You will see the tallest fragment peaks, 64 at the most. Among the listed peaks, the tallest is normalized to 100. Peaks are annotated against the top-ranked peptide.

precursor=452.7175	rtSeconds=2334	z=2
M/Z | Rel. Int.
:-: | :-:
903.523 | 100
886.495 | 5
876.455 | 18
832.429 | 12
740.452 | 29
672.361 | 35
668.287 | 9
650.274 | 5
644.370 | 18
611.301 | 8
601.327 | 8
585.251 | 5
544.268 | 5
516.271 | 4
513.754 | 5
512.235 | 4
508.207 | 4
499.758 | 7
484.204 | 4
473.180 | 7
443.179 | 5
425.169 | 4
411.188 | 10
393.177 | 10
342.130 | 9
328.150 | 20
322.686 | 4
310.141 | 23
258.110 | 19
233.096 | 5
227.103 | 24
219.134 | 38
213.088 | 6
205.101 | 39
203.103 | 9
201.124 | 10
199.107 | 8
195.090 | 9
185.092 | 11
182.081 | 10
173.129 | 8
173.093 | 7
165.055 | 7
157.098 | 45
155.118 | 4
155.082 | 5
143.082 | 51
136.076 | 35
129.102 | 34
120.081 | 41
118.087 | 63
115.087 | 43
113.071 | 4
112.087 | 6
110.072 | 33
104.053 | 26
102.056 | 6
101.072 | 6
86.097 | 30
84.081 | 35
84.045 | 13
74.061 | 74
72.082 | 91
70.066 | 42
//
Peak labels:
72.082: immonium V
74.061: immonium T
118.087: y1
143.082: b2
115.087: a2
70.066: immonium P
219.134: y2
310.141: internal-PET-18
328.150: internal-PET
258.110: b3
84.045: immonium E-18
201.124: y2-18
342.130: internal-DPE
668.287: b7-18
102.056: immonium E
443.179: internal-DPET
585.251: b6
484.204: b5
Peptide candidates:
1. AADPETTTV [secure]
Modifications: none; Calculated mass: 903.4185 Da; Mass error: +2.1 ppm; Explained intensity: 41%; Backbone bonds with an ion: 6 of 8; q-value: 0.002; From protein: Versican core protein (VCAN, P13611); Protein's organism: Homo sapiens; Precursor neutral mass: 903.420 Da

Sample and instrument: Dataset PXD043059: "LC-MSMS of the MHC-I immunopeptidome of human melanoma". Origin (species): Homo sapiens. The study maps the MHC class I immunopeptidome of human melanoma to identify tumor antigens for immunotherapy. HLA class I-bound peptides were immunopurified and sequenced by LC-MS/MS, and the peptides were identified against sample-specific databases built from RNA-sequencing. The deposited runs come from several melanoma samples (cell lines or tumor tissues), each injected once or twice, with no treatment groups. Protease treatment was omitted before the peptides were measured. Source instrument: orbitrap.